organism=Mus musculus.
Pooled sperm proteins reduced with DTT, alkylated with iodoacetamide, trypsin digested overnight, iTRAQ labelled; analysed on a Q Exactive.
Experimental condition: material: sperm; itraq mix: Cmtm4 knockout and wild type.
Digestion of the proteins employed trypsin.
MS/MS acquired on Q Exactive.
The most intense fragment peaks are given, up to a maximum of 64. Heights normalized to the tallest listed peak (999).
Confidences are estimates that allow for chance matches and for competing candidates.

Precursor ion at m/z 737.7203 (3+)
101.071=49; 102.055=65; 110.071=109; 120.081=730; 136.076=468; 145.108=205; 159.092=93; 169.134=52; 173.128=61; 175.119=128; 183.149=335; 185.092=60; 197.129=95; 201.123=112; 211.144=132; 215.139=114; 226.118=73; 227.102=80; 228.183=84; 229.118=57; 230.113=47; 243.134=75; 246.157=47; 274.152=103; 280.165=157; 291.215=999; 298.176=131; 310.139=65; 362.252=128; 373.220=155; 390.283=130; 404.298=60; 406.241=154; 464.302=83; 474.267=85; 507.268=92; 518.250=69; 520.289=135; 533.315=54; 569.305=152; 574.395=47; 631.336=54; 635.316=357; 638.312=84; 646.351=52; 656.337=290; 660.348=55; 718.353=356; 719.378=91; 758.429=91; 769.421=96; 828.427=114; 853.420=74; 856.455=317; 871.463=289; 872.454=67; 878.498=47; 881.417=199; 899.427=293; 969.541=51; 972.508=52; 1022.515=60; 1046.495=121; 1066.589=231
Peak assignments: 102.055 [imm(E)], 120.081 [imm(F)], 136.076 [imm(Y)], 145.108 [tag ion], 169.134 [internal VP-CO], 173.128 [internal IS-CO], 183.149 [internal PI-CO], 197.129 [internal VP], 201.123 [internal IS], 211.144 [internal PI], 246.157 [a1], 274.152 [b1], 280.165 [internal PIS-H2O], 291.215 [y1], 298.176 [internal PIS], 373.220 [b2], 406.241 [y2], 520.289 [b3], 569.305 [y3], 635.316 [b4], 656.337 [y4], 718.353 [b5-H2O], 769.421 [y5], 856.455 [y6], 881.417 [b6-H2O], 899.427 [b6], 969.541 [y7], 1046.495 [b7], 1066.589 [y8]
ID: (+144.10)-EVFDTYFVPISISYDK(+144.10) [0.99]
Mods: an iTRAQ 4-plex tag on the N-terminus and an iTRAQ 4-plex tag on K16
Formula: C100[13C]6H155N19[15N]2O30
Error: -0.0 ppm
Backbone bonds with an ion: 14 of 15
Protein: Dihydroxyacetone phosphate acyltransferase (Gnpat, P98192)
Position in protein: 270-285
Taxon: Mus musculus
Residues the ladder does not order: T5-Y6